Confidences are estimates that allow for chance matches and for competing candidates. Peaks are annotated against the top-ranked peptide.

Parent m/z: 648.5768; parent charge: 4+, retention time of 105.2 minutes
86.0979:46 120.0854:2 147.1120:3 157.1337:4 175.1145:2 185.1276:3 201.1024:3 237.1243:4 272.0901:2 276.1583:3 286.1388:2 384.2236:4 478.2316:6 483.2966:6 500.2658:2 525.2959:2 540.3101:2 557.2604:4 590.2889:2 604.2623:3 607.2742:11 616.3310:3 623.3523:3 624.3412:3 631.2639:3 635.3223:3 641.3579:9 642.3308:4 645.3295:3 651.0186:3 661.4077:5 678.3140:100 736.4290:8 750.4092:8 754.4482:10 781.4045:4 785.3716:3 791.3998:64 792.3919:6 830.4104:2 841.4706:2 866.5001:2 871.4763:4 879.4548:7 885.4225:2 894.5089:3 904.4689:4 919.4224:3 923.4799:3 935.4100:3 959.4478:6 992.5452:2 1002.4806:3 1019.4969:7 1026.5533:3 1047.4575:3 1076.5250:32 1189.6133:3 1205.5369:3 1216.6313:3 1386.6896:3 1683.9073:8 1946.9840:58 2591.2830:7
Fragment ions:
- 147.1120: y_1 +K
- 276.1583: y_2 +E
- 478.2316: y_4 +AM
- 607.2742: y_5 +E
- 678.3140: y_6 +A
- 791.3998: y_7 +I
- 904.4689: y_8 +I
- 1019.4969: y_9 +D
- 1076.5250: y_10 +G
- 1189.6133: y_11 +I
- 919.4224: y_18++
- 185.1276: b_2 +AI
- 384.2236: b_4 +AQ
- 483.2966: b_5 +V
- 540.3101: b_6 +G
- 641.3579: b_7 +T
- 754.4482: b_8 +I
- 841.4706: b_9 +S
- 1026.5533: b_11 +AN
- 1002.4806: y_9-NH3
- 623.3523: b_7-H2O
- 624.3412: b_7-NH3
- 736.4290: b_8-H2O
- 894.5089: b_10-H2O
- 157.1337: a_2
- 2591.2830: precursor
- 286.1388: int. IGD
- 86.0979: imm L/I
Sequence: AIAQVGTISANSDSSIGDIIAEAMEK, 0.99
Modified residues: none; Molecular formula: C108H183N29O42S; Calculated monoisotopic mass: 2590.2796 Da; Bond coverage: 18 of 25; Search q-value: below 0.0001; Protein match: Chaperonin GroEL (groEL, C3K1A0); Location: 143-168

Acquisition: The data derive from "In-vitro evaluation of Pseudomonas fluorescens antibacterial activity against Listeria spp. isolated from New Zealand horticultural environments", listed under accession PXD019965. The sample analysed here came from Pseudomonas fluorescens. Sample details: material: cells; medium: BHI broth; time: 24 h growth; extract: whole-cell lysate, tryptic digest. The digesting enzyme was trypsin. Spectrometer: TripleTOF 6600.